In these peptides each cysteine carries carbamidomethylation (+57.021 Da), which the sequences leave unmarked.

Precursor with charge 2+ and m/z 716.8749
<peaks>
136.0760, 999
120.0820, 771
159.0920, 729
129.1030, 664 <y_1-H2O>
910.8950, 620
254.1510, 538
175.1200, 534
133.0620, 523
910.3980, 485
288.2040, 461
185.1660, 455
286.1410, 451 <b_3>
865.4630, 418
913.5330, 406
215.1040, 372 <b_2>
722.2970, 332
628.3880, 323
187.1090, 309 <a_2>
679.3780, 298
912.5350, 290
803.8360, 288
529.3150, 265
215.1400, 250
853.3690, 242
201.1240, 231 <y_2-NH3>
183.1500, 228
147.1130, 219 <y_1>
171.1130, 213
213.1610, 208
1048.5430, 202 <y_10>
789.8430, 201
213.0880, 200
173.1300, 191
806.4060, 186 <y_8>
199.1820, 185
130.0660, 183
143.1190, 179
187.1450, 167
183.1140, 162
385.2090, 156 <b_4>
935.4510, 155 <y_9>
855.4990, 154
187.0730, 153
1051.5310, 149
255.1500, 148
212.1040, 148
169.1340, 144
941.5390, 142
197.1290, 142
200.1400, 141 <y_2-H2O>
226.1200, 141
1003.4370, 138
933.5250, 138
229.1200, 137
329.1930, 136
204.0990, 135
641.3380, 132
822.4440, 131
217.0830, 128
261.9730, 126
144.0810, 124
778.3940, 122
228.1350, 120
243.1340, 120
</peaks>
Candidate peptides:
#1 DVAVLEAMLESGAK (0.90)
Modified residues: none
Elemental formula: C61H105N15O22S
Calculated mass: 1431.7279 Da
Share of listed intensity explained: 18%
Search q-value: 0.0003
Neutral mass: 1431.735 Da
Order taken from the database: D1-V2, A7-A13

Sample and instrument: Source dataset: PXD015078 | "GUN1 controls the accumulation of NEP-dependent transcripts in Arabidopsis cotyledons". The sample material stems from Arabidopsis thaliana. Conditions of this sample: strain: Col-0; genotype: wild type; material: seedlings (cotyledons); treatment: none (no lincomycin); time: 6 days after sowing; extract: soluble protein fraction. The peptides come from proteins digested with trypsin. The measurements were made on Q Exactive.